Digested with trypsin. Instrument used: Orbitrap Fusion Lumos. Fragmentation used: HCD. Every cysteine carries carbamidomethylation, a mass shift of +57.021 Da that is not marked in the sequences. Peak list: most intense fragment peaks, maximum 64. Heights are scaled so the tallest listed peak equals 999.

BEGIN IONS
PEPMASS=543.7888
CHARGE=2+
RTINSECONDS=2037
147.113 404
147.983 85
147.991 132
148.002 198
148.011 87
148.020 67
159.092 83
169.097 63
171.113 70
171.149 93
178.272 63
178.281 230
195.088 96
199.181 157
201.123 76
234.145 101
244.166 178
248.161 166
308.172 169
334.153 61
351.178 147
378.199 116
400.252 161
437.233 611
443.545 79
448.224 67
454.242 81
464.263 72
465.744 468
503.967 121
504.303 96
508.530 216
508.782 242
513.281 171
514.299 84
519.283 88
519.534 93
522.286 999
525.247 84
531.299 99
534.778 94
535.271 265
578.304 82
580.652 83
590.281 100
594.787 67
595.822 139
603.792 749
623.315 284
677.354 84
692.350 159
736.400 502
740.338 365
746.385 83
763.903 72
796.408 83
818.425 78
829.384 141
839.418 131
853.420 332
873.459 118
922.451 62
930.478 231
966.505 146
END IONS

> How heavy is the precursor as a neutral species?
(m/z − 1.00728) × 2 = 1085.563 Da.

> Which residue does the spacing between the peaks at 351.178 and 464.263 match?
Delta = 113.085; match: leucine or isoleucine (L/I) (residue mass 113.084).

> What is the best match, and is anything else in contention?
[Carbamyl]-LGHLNNFTK [very likely, 85%]; another sequence or form [long shot, 15%]

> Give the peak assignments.
147.113 y1, 248.161 y2, 308.172 internal-GHL, 351.178 b3, 378.199 y3-NH3, 437.233 y7^2, 464.263 b4, 465.744 y8^2, 534.778 parent-H2O^2, 535.271 parent-NH3^2, 578.304 b5, 623.315 y5, 692.350 b6, 736.400 y6, 839.418 b7, 873.459 y7, 922.451 b8-H2O, 930.478 y8

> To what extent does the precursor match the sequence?
Theoretical m/z 543.7882; mass error +1.2 ppm.

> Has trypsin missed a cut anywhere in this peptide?
No missed sites.

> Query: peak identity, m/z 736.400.
The peak at m/z 736.400 is assigned to y6, which represents the last 6 residues (LNNFTK), charge 1+.